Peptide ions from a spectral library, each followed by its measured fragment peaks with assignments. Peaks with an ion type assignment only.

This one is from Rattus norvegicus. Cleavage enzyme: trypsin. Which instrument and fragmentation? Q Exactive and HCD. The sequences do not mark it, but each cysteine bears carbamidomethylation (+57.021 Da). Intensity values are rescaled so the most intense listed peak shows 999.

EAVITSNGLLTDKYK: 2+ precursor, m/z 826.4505
'147.11': 126 y1
'173.09': 215 a2
'183.08': 166 b2-H2O
'185.17': 106 int(VI-CO)
'187.14': 60 int(IT-CO)
'197.13': 59 int(IT-H2O)
'201.09': 999 b2
'213.16': 94 int(VI)
'215.14': 104 int(IT)
'282.14': 163 b3-H2O
'300.16': 735 b3
'310.18': 115 y2
'413.24': 83 b4
'438.27': 138 y3
'496.27': 62 b5-H2O
'553.29': 61 y4
'654.34': 145 y5
'726.40': 56 y13++
'767.43': 128 y6
'817.44': 65 parent-H2O++
'937.53': 155 y8
'1051.57': 205 y9
'1138.61': 427 y10
'1221.64': 84 y11-H2O
'1222.64': 116 y11-NH3
'1239.65': 829 y11
'1352.75': 368 y12
ID confidence: firm

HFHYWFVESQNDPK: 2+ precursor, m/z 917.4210
'147.11': 120 y1
'216.10': 42 int(SQ)
'226.16': 160 y2-H2O
'244.17': 999 y2
'257.14': 305 a2
'273.13': 85 int(HY-CO)
'285.13': 520 b2
'301.13': 131 int(HY)
'359.19': 40 y3
'404.18': 392 b3-H2O
'422.19': 112 b3
'445.16': 43 int(SQND)
'585.25': 45 b4
'688.32': 89 y6
'743.34': 43 a5
'771.33': 75 b5
'1017.47': 87 b7
'1063.50': 112 y9
'1146.51': 61 b8
'1249.58': 220 y10
'1412.64': 135 y11
'1413.63': 147 y11 isotope
'1549.68': 148 y12
'1590.67': 190 b12
ID confidence: firm